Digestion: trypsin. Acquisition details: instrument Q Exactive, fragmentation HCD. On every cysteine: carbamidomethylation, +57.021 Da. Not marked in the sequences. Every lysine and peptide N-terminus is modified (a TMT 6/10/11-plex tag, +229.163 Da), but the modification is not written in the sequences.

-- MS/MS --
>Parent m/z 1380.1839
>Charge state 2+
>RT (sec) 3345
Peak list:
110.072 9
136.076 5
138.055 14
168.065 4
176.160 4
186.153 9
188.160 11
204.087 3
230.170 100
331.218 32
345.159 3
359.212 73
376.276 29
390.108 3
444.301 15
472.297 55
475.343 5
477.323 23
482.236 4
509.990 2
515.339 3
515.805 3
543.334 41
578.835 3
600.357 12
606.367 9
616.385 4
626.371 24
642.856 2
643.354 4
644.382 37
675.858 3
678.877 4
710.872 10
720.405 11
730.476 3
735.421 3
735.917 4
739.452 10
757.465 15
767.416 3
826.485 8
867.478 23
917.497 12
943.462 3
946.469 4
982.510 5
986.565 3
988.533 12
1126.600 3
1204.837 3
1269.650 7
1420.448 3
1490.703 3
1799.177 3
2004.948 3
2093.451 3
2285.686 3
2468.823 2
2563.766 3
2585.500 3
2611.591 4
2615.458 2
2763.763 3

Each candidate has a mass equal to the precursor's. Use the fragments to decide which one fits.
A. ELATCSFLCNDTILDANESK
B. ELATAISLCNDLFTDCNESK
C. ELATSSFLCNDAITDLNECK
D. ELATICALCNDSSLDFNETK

ELATICALCNDSSLDFNETK, labeled D. Matched fragment ions of the b and y series: 5 for A, 5 for B, 5 for C and 14 for D.

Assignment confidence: 99%
Assignments: 230.17: intact tag | 359.21: b1 | 472.30: b2 | 543.33: b3 | 644.38: b4 | 331.22: a1 | 376.28: y1 | 626.37: b4-H2O | 477.32: y2 | 867.48: y5 | 757.47: b5 | 444.30: a2 | 988.53: b7 | 917.50: b6 | 720.41: y4 | 739.45: b5-H2O | 606.37: y3 | 1269.65: y9 | 982.51: y6 | 616.39: a4 | 515.34: a3 | 345.16: ICA internal | 390.11: CND internal